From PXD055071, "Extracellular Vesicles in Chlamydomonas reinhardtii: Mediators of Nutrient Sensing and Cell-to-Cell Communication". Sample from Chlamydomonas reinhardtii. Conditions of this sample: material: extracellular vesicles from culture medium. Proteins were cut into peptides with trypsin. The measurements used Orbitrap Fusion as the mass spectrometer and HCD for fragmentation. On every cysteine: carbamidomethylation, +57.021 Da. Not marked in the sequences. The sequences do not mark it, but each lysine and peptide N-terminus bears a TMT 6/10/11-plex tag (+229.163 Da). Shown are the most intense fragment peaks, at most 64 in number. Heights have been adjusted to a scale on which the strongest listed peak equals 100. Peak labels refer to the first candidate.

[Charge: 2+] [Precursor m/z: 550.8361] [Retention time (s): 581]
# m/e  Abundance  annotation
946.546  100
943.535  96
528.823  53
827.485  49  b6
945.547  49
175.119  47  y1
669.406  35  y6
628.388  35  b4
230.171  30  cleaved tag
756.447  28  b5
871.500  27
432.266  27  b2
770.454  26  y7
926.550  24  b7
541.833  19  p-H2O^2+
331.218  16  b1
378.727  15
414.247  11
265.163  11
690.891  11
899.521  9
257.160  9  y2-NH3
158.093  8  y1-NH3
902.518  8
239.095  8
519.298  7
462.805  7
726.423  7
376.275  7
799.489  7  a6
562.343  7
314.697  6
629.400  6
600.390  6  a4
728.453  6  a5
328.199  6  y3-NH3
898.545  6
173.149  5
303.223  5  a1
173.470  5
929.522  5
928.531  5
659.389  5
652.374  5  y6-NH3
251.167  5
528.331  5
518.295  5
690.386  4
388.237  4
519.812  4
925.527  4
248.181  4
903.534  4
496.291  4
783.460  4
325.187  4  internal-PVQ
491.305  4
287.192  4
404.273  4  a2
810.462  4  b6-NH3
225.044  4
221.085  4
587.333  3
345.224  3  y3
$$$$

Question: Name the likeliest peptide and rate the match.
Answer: TTPVQAVR
Match confidence: 0.99
Other possibilities: nothing close

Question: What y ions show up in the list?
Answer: y1, y3, y6 and y7.

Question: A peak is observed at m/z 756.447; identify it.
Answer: The ion observed at m/z 756.447 is b5. It represents the first 5 residues (TTPVQ), charge 1+.

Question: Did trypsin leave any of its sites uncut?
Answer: Missed cleavages: none.

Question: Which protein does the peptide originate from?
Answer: Protein kinase domain-containing protein (CHLRE_06g310100v5, A0A2K3DRM4), residues 120 to 127.